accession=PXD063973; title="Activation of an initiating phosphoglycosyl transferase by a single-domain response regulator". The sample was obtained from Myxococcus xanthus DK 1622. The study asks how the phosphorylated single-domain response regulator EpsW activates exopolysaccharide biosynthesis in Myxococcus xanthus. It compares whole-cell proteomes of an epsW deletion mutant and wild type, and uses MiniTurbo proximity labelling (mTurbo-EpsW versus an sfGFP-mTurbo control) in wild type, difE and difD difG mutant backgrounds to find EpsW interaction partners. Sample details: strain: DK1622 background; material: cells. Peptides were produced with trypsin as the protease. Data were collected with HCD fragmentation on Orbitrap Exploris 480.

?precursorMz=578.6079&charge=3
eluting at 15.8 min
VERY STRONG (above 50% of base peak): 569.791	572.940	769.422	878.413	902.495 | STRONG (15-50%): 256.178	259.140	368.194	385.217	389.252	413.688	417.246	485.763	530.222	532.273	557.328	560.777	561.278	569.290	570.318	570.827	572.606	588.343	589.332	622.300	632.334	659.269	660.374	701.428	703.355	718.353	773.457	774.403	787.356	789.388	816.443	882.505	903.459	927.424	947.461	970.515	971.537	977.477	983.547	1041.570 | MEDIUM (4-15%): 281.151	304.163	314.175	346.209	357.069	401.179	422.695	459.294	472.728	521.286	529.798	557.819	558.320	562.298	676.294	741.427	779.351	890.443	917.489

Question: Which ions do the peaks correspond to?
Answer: 304.163: y2, 417.246: y3, 532.273: y4, 718.353: y5, 789.388: y6, 890.443: y7, 947.461: y8, 401.179: b3, 530.222: b4, 659.269: b5, 787.356: b6, 422.695: b7^2, 413.688: b7-H2O^2, 927.424: b8-H2O, 572.606: precursor-H2O^3, 572.940: precursor-NH3^3

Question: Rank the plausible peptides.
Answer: REDEEKGTAWDLER
Estimated confidence: high, 99%
Probable second peptide in the scan: VRELAAEITR (2+, m/z 579.33): 256.178: b2, 389.252: y3, 589.332: y5, 660.374: y6, 769.422: b7, 773.457: y7, 882.505: b8, 902.495: y8